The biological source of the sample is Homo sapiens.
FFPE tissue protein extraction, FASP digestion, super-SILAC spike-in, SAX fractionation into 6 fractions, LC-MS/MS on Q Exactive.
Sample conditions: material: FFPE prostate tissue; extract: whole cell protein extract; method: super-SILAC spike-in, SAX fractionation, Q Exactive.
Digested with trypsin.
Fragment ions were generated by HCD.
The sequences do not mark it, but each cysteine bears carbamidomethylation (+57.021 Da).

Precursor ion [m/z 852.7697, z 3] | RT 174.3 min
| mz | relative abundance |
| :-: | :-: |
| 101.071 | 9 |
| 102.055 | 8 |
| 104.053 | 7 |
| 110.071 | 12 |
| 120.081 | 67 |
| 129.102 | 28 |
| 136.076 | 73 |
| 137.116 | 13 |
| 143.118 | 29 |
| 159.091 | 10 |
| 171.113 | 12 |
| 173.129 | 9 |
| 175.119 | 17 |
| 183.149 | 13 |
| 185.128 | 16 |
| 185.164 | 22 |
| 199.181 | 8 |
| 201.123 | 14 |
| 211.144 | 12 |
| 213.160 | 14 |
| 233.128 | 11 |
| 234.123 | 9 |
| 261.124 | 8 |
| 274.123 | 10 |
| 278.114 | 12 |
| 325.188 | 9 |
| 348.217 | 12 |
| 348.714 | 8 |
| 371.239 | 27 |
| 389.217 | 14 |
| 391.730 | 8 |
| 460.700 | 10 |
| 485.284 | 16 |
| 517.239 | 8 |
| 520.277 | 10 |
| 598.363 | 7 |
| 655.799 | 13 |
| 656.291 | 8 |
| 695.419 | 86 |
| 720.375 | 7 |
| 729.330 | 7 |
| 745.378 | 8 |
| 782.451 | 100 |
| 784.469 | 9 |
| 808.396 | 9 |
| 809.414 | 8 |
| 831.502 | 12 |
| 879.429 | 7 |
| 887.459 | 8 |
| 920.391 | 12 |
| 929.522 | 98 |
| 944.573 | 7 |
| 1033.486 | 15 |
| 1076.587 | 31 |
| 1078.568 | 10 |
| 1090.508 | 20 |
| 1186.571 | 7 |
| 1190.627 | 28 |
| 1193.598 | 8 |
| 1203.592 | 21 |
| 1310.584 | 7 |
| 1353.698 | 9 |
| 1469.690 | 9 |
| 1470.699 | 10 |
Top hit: GLPYKATEN(deam)DIYNFFSPLNPVR (confidence 99%)
Elemental formula: C119H174N28O35
Error: +6.9 ppm
Matched intensity: 66%
Neutral mass: 2555.287 Da
Residues whose order the peaks leave open: G1-L2, P3-D10, P20-V21
Annotated peaks:
- 782.451: y7
- 929.522: y8
- 695.419: y6
- 136.076: Y immonium
- 120.081: F immonium
- 1076.587: y9
- 143.118: a2
- 1190.627: y10
- 371.239: y3
- 1203.592: b11
- 1090.508: b10
- 175.119: y1
- 485.284: y4
- 389.217: int(PYK)
- 183.149: int(LP-CO)
- 171.113: b2
- 348.217: y6 2+
- 278.114: int(YN)
- 211.144: int(LP)
- 233.128: int(PY-CO)
- 1353.698: y11
- 325.188: int(PLN)
- 1193.598: y20 2+
- 261.124: int(PY)
- 102.055: E immonium
- 391.730: y7 2+
- 1186.571: b11-NH3
- 598.363: y5